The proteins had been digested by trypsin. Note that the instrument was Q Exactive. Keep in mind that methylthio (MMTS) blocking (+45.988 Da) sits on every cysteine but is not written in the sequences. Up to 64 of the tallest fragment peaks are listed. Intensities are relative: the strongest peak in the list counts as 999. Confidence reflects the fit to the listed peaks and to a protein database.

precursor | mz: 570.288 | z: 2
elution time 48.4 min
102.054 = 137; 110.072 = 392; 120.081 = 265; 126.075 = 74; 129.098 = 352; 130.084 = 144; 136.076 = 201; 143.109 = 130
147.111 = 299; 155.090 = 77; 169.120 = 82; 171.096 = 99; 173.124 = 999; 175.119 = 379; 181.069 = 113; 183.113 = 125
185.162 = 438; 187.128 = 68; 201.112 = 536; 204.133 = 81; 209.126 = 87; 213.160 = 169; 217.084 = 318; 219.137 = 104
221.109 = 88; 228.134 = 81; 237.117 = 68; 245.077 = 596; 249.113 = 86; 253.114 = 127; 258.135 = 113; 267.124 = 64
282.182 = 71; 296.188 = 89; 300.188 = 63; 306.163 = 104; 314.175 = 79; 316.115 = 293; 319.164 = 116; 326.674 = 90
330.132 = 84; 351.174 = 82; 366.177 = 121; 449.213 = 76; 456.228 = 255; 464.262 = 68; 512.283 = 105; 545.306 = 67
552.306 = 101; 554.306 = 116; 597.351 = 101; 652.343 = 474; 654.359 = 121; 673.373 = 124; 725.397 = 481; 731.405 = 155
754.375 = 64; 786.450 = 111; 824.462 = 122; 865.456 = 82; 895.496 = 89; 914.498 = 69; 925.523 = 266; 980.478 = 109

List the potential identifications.
1) DEAVAAAHLDK, probability 0.99

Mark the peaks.
- E immonium, 102.054
- H immonium, 110.072
- y1-NH3+, 130.084
- y1+, 147.111
- a2+, 217.084
- b2+, 245.077
- b3+, 316.115
- y6-NH3++, 319.164
- internal-HLD, 366.177
- y4+, 512.283
- y6+, 654.359
- y7+, 725.397
- y8+, 824.462
- y9+, 895.496

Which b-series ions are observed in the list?
b2 and b3.

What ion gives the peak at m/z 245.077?
m/z 245.077 corresponds to b2+, i.e. the first 2 residues (DE), charge 1+.

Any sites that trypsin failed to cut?
Zero missed sites.

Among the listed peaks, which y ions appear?
y1, y4, y6, y7, y8 and y9.